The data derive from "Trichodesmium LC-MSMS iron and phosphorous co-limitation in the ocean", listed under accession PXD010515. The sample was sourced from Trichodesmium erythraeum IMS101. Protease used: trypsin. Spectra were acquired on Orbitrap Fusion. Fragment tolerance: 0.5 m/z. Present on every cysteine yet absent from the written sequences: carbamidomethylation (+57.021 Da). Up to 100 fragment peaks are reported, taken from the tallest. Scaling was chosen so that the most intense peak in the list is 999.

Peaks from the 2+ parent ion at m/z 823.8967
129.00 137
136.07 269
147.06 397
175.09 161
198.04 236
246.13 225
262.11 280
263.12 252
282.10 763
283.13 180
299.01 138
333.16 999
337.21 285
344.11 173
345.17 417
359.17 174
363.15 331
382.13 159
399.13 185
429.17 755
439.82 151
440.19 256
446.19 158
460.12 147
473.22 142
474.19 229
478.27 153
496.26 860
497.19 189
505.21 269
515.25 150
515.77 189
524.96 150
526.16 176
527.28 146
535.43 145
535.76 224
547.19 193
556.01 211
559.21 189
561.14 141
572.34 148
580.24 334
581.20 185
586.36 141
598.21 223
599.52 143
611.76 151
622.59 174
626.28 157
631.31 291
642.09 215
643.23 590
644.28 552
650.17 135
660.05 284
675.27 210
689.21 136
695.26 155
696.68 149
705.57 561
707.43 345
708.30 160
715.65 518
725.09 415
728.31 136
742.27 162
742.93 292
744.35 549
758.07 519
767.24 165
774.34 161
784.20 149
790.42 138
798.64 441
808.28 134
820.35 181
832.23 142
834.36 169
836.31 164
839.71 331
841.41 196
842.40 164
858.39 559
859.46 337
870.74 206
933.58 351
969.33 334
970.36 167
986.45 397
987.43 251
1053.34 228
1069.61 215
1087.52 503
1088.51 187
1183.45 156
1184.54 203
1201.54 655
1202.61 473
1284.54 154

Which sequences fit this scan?
QAVM[Oxidation]NTQNTFYSVK - 0.99

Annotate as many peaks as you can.
147.06 is y_1, 246.13 is y_2, 333.16 is y_3, 496.26 is y_4, 744.35 is y_6, 858.39 is y_7, 986.45 is y_8, 1087.52 is y_9, 1201.54 is y_10, 299.01 is b_3, 446.19 is b_4, 478.27 is y_4-H2O, 626.28 is y_5-NH3, 841.41 is y_7-NH3, 1184.54 is y_10-NH3, 282.10 is b_3-NH3, 429.17 is b_4-NH3, 643.23 is y_5 or b_6-H2O, 136.07 is immonium Y, 497.19 is y_4 M+1, 859.46 is y_7 M+1, 1088.51 is y_9 M+1, 1202.61 is y_10 M+1

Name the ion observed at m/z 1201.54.
m/z 1201.54 = y_10; the last 10 residues (NTQNTFYSVK), charge 1+.

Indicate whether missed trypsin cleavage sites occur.
Missed cleavages: none.

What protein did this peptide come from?
Chaperone protein DnaK (dnaK, Q116E2), residues 57 to 70.

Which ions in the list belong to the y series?
y1, y2, y3, y4, y6, y7, y8, y9 and y10.